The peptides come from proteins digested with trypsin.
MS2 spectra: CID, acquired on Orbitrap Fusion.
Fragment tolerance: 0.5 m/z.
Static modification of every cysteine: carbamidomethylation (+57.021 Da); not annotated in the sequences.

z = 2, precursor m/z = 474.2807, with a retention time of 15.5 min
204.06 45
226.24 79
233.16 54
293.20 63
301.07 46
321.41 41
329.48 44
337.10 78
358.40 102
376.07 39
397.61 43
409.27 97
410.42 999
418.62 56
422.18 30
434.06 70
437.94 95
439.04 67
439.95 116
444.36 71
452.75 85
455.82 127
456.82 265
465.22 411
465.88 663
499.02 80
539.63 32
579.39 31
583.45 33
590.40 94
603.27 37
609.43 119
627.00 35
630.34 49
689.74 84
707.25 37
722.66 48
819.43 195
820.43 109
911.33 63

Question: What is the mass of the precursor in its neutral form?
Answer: Result 946.547 Da; calc: (m/z − 1.00728) × 2.

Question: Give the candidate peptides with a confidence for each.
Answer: KPLAEHPR
Chance of being right: 0.90
Other candidates: -

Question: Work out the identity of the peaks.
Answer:
226.24 → b2
321.41 → b3-18
409.27 → y3
410.42 → b4 or y7^2+
465.22 → precursor-18^2+
609.43 → y5
819.43 → y7
820.43 → y7 M+1

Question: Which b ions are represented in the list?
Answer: b2.

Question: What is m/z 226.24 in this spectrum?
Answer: That's b2 at m/z 226.24, in other words the first 2 residues (KP), charge 1+.

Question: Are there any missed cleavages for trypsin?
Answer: Zero missed sites.

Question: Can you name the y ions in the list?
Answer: y3, y5 and y7.